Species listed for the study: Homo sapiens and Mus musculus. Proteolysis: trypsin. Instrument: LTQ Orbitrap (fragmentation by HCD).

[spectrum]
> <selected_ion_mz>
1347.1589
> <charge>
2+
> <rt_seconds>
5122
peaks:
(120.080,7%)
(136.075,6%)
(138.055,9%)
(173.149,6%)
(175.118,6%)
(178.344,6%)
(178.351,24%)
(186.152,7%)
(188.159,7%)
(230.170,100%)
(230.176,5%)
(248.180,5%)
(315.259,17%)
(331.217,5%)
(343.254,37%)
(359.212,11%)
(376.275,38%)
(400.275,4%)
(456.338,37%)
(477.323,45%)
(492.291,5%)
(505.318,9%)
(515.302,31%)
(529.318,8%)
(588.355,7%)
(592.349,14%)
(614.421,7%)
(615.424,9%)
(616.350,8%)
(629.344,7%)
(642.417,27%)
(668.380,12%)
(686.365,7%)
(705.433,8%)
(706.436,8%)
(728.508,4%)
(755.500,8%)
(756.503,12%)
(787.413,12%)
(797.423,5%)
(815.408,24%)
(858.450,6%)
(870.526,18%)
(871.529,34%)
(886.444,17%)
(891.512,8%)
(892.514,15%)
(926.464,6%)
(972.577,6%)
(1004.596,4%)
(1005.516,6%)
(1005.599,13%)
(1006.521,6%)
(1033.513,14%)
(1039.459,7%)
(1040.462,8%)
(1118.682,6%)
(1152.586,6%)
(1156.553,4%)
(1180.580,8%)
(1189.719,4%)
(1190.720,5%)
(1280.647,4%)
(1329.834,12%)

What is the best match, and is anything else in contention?
(tmt)-LGDNGEAFFVEETEEEYEK(tmt)
Confidence: 0.90

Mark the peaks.
120.080 (F immonium), 136.075 (Y immonium), 230.170 (cleaved tag), 315.259 (a1), 343.254 (b1), 376.275 (y1), 400.275 (b2), 505.318 (y2), 515.302 (b3), 629.344 (b4), 668.380 (y3), 686.365 (b5), 787.413 (a6), 797.423 (y4), 815.408 (b6), 858.450 (a7), 886.444 (b7), 926.464 (y5), 1005.516 (a8), 1006.521 (a8+i), 1033.513 (b8), 1152.586 (a9), 1156.553 (y7), 1180.580 (b9)

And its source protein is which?
Phosphatidate phosphatase LPIN2 (LPIN2, Q92539, Homo sapiens), residues 80 to 98; it is shared, with other genes numbering 1.